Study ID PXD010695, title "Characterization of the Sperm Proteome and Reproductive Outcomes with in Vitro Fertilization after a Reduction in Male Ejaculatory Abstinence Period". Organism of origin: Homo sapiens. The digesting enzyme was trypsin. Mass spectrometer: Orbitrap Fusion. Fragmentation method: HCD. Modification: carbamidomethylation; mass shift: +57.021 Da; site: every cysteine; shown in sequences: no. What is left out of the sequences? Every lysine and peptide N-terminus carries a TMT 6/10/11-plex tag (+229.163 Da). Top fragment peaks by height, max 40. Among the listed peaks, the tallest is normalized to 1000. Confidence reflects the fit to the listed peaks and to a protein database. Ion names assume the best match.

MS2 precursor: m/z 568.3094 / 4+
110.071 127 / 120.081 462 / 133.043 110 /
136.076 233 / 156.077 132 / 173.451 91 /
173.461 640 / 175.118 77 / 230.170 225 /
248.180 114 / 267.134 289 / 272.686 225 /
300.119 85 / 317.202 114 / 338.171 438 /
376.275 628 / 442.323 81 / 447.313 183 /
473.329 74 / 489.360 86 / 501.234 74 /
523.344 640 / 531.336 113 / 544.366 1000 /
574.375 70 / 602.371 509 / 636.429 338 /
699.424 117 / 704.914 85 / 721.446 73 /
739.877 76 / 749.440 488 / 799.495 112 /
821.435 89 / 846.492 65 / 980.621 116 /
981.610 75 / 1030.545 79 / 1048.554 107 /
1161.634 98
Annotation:
120.081 → immonium F
133.043 → immonium C(cam)
136.076 → immonium Y
230.170 → intact tag
272.686 → y3++
300.119 → int. PDS
376.275 → y1+
447.313 → y2+
531.336 → b3+
544.366 → y3+
574.375 → a4+
602.371 → b4+
721.446 → a5+
749.440 → b5+
846.492 → b6+
1030.545 → b8-H2O+
1048.554 → b8+
1161.634 → b9+
Possible peptides:
1. LTSAFPDSLYECLPAK | almost certain
Modifications: only the fixed ones
Error: +0.7 ppm
Bond coverage: 9 of 15
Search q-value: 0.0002
Source protein: A-kinase anchor protein 3 (AKAP3, O75969)
Measured neutral mass: 2269.208 Da